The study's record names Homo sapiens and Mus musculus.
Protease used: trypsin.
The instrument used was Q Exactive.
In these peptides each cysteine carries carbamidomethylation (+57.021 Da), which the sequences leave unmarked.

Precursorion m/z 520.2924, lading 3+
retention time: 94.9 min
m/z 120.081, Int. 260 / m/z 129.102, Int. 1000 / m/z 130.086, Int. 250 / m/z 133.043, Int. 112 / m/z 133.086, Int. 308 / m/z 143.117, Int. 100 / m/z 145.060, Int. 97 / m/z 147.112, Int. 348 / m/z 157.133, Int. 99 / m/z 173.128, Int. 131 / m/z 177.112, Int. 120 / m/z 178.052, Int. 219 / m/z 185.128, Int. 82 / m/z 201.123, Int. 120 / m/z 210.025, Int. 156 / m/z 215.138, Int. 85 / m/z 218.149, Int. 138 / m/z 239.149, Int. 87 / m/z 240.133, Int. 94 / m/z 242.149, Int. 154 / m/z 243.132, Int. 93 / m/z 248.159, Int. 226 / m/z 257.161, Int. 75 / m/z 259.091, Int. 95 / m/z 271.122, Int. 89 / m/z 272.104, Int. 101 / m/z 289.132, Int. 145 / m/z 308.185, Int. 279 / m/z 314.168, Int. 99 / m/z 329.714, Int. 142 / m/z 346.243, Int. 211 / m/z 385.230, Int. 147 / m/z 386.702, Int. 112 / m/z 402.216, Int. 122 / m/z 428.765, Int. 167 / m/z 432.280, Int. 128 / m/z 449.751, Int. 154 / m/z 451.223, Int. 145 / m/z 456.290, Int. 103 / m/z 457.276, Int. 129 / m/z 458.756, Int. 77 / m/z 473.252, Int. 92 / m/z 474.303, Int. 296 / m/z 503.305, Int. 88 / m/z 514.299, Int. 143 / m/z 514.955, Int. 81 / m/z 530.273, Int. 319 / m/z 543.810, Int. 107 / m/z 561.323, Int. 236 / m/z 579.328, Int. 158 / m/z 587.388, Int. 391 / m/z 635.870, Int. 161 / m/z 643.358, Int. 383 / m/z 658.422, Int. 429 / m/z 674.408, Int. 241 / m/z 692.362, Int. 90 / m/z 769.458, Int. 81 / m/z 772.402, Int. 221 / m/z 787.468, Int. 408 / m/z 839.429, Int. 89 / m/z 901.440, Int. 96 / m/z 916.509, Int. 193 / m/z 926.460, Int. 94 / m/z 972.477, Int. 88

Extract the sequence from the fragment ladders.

The uncharged mass of the precursor at m/z 520.2924 (3+) is 1557.855 Da.

The y series goes from the C-terminus, and its starting value is water plus a proton (19.018):
y1 147.112: +128.094 = K
y2 218.149: +71.037 = A
y3 346.243: +128.094 = K
y4 474.303: +128.060 = Q
y5 587.388: +113.085 = L/I
y6 658.422: +71.034 = A
y7 787.468: +129.046 = E
y8 916.509: +129.041 = E
MH+ - last y ion: 642.35 = a stretch of undetermined residues

b fragments, read from the N-terminus, starting with one proton (1.007):
b2 289.132: +288.125 = maybe C(+57.02) + K; order not shown
b3 402.216: +113.084 = L/I
b4 473.252: +71.036 = A
b5 530.273: +57.021 = G
b6 643.358: +113.085 = L/I
b7 772.402: +129.044 = E
b8 901.440: +129.038 = E
b9 972.477: +71.037 = A

That gives [288.125 Da]LAGLEEALQKAK; these steps do not settle the rest. Any L could be I.

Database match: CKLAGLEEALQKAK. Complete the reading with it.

The gap of 288.125 is C(cam)K, calculated 288.126.
Its calculated mass is 1557.855 Da, and the precursor gives 1557.855.

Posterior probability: 0.99
Peak identities:
129.102  y1-H2O
658.422  y6
787.468  y7
587.388  y5
643.358  b6
147.112  y1
530.273  b5
474.303  y4
130.086  y1-NH3
772.402  b7
346.243  y3
916.509  y8
635.870  y12²⁺
579.328  y11²⁺
242.149  internal LQ
449.751  y8-H2O²⁺
385.230  y7-H2O²⁺
451.223  b8²⁺
289.132  b2
329.714  y6²⁺
218.149  y2
457.276  y4-NH3
402.216  b3
201.123  y2-NH3
133.043  a1
386.702  b7²⁺
543.810  y10²⁺
456.290  y4-H2O
272.104  b2-NH3
314.168  internal EAL
157.133  internal LA-CO
901.440  b8
259.091  internal EE
243.132  internal LE
473.252  b4
271.122  b2-H2O
972.477  b9
215.138  internal LE-CO
185.128  internal LA
769.458  y7-H2O
458.756  y8²⁺
257.161  internal QK